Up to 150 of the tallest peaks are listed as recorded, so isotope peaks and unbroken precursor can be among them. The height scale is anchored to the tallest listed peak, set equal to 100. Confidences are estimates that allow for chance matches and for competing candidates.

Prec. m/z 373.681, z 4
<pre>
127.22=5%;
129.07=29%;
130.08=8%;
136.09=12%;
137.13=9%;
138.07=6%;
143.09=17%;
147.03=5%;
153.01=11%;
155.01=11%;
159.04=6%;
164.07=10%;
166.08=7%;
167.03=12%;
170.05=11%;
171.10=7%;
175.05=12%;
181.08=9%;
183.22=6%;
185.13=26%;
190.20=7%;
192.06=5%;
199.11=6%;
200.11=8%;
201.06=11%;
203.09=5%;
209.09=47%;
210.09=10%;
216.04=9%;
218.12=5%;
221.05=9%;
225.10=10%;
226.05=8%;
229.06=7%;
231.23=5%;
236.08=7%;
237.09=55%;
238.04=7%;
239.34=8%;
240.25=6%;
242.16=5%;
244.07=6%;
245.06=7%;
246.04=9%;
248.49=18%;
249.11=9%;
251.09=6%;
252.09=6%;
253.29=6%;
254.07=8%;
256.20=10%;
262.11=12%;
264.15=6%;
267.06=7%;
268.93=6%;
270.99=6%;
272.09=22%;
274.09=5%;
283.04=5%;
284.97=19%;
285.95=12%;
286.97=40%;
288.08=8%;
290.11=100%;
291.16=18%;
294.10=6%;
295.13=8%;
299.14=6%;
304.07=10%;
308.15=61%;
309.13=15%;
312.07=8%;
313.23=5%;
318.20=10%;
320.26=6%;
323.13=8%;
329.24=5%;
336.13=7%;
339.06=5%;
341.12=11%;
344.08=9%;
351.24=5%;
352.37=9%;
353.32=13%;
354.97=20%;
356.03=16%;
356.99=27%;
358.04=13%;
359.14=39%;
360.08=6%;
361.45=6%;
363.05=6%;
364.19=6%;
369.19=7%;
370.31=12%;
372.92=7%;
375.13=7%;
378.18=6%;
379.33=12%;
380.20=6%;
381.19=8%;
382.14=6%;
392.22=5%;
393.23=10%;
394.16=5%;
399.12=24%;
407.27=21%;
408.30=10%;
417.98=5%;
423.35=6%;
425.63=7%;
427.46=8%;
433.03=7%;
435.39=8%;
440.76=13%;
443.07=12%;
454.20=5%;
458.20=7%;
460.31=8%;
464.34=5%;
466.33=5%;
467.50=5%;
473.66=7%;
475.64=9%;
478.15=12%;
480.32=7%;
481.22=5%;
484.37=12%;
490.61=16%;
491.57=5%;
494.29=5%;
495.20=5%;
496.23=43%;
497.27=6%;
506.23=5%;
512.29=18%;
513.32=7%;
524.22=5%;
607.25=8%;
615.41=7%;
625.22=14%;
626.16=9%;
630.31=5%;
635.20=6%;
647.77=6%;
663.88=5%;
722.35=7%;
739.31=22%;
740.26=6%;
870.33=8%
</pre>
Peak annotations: 185.13 (y1+); 209.09 (a2+); 237.09 (b2+); 272.09 (y2+); 290.11 (b3-H2O+); 308.15 (b3+); 341.12 (y3-H2O+); 359.14 (y3+); 360.08 (y3+ isotope); 370.31 (y6++); 407.27 (b4+); 496.23 (y4+); 497.27 (y4+ isotope); 607.25 (y5-H2O+); 625.22 (y5+); 739.31 (y6+); 740.26 (y6+ isotope); 870.33 (y7+)
Candidate: HVAVTNMNEHSSR(+10) (99%)
Elemental formula: C53[13C]6H96N18[15N]4O21S; Matched intensity: 30%; Neutral mass: 1490.695 Da

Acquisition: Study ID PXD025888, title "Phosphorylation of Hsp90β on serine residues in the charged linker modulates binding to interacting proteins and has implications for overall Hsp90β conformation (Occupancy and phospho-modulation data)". The sample under study is from Homo sapiens. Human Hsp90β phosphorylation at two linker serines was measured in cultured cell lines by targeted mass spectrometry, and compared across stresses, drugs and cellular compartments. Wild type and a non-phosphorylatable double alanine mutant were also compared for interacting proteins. The data come from Orbitrap Fusion. Fragment m/z values are accurate only to about 0.5.